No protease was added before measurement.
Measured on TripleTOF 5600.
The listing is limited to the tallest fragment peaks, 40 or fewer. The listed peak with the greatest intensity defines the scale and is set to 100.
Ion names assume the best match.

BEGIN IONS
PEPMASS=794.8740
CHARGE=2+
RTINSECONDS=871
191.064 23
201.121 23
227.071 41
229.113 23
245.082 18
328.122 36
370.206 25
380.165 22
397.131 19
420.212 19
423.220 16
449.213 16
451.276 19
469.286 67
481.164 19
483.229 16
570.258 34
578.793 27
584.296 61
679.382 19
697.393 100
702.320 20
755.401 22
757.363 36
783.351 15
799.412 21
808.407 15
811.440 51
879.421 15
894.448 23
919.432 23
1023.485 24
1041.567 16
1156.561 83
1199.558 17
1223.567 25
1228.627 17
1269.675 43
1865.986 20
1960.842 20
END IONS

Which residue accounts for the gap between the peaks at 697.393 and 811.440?
The spacing of 114.047 matches asparagine (N), whose residue mass is 114.043.

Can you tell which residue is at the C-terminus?
Glycine, i.e. G.

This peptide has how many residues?
It contains 15 residues.

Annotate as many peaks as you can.
y2 at 191.064, int. ED-H2O at 227.071, int. ED at 245.082, b4 at 370.206, b5-H2O at 451.276, b5 at 469.286, b11-NH3++ at 570.258, b11++ at 578.793, b6 at 584.296, b7-H2O at 679.382, b7 at 697.393, b14++ at 757.363, b8 at 811.440, b9-H2O at 894.448, b10-H2O at 1023.485, b10 at 1041.567, b11 at 1156.561, b12 at 1269.675

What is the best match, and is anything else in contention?
GPSKVDINTEDLEDG - very strong

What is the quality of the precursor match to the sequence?
theoretical_mz=794.8705; error=+4.4 ppm.

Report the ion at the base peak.
The signal at m/z 697.393 corresponds to b7, namely the first 7 residues (GPSKVDI), charge 1+.

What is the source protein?
Filamin-A (FLNA, P21333), residues 2086 to 2100.